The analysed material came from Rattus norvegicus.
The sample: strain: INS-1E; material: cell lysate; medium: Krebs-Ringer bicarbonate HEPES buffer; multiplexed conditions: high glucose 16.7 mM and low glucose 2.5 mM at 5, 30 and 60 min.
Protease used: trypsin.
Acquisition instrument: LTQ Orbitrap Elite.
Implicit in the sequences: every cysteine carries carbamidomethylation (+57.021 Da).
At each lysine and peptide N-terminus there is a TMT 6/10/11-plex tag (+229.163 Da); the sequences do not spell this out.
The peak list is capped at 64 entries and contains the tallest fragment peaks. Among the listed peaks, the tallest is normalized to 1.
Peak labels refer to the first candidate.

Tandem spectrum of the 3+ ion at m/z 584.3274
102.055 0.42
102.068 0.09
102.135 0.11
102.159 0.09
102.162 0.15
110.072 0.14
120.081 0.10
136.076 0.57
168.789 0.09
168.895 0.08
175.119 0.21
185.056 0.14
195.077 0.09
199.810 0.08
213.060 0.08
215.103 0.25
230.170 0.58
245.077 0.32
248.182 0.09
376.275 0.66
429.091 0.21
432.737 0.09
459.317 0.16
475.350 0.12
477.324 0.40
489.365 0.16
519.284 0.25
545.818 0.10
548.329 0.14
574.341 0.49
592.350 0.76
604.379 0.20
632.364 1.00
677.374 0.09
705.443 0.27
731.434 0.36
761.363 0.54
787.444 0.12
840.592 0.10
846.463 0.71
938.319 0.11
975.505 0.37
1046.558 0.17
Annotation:
632.364  b4
592.350  y3
846.463  b6
376.275  y1
230.170  whole tag
574.341  y3-H2O
102.055  immonium E
477.324  y2
975.505  b7
731.434  b5
245.077  internal DE
705.443  y4
519.284  b3
215.103  internal VD
1046.558  b8
459.317  y2-H2O
Leading candidate: MTGLVDEAIDTK
How sure: 99%
Could also be: none
Mods: only the fixed ones
Elemental formula: C70[13C]8H133N15[15N]2O25S
Explained intensity: 64%
Backbone bonds with an ion: 9 of 11
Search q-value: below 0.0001
From protein: Vinculin (Vcl, P85972)
Observed mass: 1749.960 Da
Order not shown by the fragments: M1-G3